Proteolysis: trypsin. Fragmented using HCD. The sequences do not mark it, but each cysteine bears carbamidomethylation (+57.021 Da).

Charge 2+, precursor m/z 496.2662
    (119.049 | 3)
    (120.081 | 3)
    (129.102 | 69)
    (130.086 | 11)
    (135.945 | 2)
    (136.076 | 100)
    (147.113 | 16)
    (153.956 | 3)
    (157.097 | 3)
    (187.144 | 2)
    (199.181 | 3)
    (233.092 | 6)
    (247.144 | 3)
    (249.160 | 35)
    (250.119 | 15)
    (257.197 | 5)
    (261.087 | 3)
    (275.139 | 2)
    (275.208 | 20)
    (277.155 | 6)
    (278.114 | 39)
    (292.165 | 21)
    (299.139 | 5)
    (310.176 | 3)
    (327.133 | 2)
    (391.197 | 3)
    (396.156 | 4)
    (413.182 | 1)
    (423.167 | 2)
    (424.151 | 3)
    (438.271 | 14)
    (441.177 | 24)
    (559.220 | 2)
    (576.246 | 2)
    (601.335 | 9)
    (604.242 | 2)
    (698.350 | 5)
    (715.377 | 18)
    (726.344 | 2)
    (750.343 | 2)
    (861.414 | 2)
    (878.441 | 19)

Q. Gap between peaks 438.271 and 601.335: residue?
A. Peak-to-peak difference 163.064; matches tyrosine (Y), residue mass 163.063.

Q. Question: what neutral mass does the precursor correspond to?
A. Neutral mass: 990.518 Da; formula: (m/z − 1.00728) × 2.

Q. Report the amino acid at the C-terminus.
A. The residue is lysine (K).

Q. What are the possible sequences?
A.
1. IYNYYKK (99%)

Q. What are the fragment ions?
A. Y immonium 136.076 | y1-H2O 129.102 | internal YN 278.114 | a2 249.160 | internal YNY 441.177 | internal YK 292.165 | y2 275.208 | y6 878.441 | y5 715.377 | y1 147.113 | internal YN-CO 250.119 | y3 438.271 | y1-NH3 130.086 | y4 601.335 | b2 277.155 | y5-NH3 698.350 | y2-H2O 257.197 | internal YY-CO 299.139 | b3 391.197 | internal YY 327.133 | y6-NH3 861.414 | internal YNYY 604.242

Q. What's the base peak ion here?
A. At m/z 136.076 the ion is Y immonium, which denotes the immonium ion of tyrosine.

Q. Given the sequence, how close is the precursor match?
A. Using the theoretical m/z of 496.2660, one obtains an error of +0.4 ppm.